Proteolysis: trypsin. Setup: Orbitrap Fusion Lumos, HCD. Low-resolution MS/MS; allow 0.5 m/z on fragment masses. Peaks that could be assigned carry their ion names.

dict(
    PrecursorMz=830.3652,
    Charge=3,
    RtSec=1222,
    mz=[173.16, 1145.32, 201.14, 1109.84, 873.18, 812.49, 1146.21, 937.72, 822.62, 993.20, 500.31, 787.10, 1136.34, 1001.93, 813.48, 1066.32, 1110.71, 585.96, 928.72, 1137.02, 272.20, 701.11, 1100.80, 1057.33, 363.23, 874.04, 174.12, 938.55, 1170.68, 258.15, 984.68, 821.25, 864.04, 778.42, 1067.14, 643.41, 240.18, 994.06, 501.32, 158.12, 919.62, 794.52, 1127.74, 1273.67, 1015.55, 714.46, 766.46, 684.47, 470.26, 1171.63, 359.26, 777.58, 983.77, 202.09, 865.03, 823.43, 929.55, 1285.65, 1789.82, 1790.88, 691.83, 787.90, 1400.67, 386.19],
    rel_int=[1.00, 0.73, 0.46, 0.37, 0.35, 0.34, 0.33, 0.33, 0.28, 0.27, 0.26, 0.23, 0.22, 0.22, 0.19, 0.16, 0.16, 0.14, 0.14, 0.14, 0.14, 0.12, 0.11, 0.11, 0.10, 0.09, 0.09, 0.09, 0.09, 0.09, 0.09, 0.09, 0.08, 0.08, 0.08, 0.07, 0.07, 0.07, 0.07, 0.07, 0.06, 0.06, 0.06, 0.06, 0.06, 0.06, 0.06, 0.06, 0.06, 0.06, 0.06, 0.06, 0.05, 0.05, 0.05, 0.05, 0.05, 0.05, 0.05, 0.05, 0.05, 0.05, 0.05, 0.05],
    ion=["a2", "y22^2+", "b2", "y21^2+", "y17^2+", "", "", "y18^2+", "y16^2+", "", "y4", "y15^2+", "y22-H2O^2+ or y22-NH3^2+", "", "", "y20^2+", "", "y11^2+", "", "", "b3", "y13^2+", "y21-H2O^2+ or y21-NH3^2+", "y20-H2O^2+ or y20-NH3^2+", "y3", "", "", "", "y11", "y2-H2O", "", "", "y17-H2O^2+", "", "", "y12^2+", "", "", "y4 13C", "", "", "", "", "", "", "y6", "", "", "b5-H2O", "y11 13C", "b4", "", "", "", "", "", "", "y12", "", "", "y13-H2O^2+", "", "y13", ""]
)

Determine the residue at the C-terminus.
It is lysine (K).

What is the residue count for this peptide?
Length: 24 residues.

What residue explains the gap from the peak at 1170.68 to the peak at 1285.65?
The spacing of 114.97 matches aspartate (D), whose residue mass is 115.03.

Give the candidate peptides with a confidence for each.
1. TVASEQETAGDDDGRGGEVDHSEK (0.99)

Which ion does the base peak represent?
It is a2 at m/z 173.16: the first 2 residues (TV), charge 1+, minus CO.

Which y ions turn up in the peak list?
y3, y4, y6, y11, y12, y13, y15, y16, y17, y18, y20, y21 and y22.